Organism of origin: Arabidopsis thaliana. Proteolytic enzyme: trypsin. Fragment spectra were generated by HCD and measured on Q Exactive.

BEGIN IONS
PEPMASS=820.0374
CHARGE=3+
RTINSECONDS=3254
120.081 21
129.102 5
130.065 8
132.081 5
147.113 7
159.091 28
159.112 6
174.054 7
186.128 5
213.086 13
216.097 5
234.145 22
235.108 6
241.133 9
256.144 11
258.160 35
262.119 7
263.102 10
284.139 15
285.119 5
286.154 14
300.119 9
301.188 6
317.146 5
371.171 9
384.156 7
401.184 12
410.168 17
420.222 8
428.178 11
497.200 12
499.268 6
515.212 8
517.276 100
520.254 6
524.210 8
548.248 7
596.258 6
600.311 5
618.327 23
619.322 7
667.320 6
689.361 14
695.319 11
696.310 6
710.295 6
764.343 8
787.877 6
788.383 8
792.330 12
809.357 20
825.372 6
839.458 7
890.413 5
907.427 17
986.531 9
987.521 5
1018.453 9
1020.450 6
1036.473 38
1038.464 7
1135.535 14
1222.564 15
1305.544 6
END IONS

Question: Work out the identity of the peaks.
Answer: 147.11 is y1; 234.15 is y2; 420.22 is y3; 517.28 is y4; 618.33 is y5; 689.36 is y6; 907.43 is y7; 1036.47 is y8; 1135.54 is y9; 1222.56 is y10; 825.37 is y14^2; 286.15 is b2; 401.18 is b3; 548.25 is b4; 695.32 is b5; 809.36 is b6; 129.10 is y1-H2O; 499.27 is y4-H2O; 600.31 is y5-H2O; 890.41 is y7-NH3; 1018.45 is y8-H2O; 1020.45 is y17-H2O^2; 792.33 is b6-NH3; 1305.54 is b11-H2O; 258.16 is a2; 520.25 is a4; 667.32 is a5; 213.09 is internal-PD; 216.10 is internal-SQ; 235.11 is internal-DF-CO; 256.14 is internal-PW-CO; 262.12 is internal-FN; 263.10 is internal-DF; 284.14 is internal-PW; 300.12 is internal-PDS; 371.17 is internal-PWS; 410.17 is internal-DFF; 428.18 is internal-PDSQ; 515.21 is internal-PDSQS; 524.21 is internal-DFFN; 120.08 is imm F; 159.09 is imm W

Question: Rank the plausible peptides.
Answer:
1) WVDFFNPDSQSVEW(+31.99)ATPWSK (confidence 0.90)

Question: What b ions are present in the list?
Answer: b2, b3, b4, b5 and b6.